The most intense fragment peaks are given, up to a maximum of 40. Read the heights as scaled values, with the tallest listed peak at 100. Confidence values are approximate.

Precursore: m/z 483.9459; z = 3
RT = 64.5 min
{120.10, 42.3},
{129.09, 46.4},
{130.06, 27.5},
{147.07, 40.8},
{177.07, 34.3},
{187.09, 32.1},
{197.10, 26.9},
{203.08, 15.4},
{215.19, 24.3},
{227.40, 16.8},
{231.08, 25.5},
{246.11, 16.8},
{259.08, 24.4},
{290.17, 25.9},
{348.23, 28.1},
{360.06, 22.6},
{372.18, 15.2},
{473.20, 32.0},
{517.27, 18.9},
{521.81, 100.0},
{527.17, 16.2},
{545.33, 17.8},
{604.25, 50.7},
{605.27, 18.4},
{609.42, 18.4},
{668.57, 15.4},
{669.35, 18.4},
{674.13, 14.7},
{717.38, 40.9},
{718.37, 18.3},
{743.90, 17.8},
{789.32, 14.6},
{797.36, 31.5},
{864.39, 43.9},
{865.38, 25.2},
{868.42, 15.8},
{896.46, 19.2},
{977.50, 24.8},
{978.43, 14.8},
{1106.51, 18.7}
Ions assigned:
m/z 120.10: F immonium
m/z 129.09: y1-H2O
m/z 147.07: y1
m/z 187.09: a2
m/z 197.10: b2-H2O
m/z 215.19: b2
m/z 259.08: y4++
m/z 473.20: b4
m/z 517.27: y4
m/z 604.25: y5
m/z 605.27: y5 13C
m/z 609.42: y10-H2O++
m/z 669.35: y11++
m/z 717.38: y6
m/z 718.37: y6 13C
m/z 864.39: y7
m/z 865.38: y7 13C
m/z 977.50: y8
m/z 978.43: y8 13C
m/z 1106.51: y9
Candidates: {"LTEELFLSELKK": "firm"}
PTMs: none
Elemental formula: C67H112N14O21
Bond coverage: 9 of 11
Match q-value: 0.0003
Precursor neutral mass: 1448.816 Da

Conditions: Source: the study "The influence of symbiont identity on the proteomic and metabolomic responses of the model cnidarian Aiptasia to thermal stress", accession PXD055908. Sample organism: Exaiptasia diaphana. The sample: material: host tissue fraction (symbionts removed). The proteins had been digested by trypsin. Mass spectrometer: Orbitrap Fusion Lumos. Fragmentation method: HCD. MS2 resolution: low (0.5 m/z tolerance).